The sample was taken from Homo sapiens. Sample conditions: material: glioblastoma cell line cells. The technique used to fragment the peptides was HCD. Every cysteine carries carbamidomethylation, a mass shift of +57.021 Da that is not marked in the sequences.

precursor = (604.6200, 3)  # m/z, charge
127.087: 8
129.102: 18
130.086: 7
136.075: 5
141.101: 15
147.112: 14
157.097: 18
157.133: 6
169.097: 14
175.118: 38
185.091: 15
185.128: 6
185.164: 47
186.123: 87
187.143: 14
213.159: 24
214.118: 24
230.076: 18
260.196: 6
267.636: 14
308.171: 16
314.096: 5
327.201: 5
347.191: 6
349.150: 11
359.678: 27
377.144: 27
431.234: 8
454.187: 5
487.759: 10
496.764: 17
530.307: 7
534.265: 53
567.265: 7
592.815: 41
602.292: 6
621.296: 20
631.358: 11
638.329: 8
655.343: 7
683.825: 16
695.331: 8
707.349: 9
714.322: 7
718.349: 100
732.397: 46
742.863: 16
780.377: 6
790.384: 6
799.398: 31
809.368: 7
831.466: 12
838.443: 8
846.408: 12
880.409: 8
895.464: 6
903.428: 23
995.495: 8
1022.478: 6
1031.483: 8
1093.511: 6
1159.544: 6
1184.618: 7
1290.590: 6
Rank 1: NVLGHMQQGGAPSPFDR picked at isotope +1
Est. probability: 0.90
Chemical formula: C77H119N25O24S; Calculated monoisotopic mass: 1809.8581 Da; Intensity explained: 57%; Source protein: ATP-dependent 6-phosphofructokinase, platelet type (PFKP, Q01813); Residues: 667-683; Organism: Homo sapiens; Precursor neutral mass: 1810.838 Da (M+1 peak)
Explained peaks: 718.349 [y6], 186.123 [a2], 534.265 [y4], 185.164 [int VL-CO], 175.118 [y1], 359.678 [y6^2+], 213.159 [int VL], 214.118 [b2], 903.428 [y9], 621.296 [y5], 157.097 [int PS-CO], 308.171 [int LGH], 141.101 [int AP-CO], 185.091 [int PS], 267.636 [y4^2+], 169.097 [int AP], 846.408 [y8], 1031.483 [y10], 714.322 [y13^2+], 780.377 [b7], 1159.544 [y11], 1022.478 [b10], 1290.590 [y12], 1093.511 [b11], 327.201 [b3], 454.187 [int GHMQ]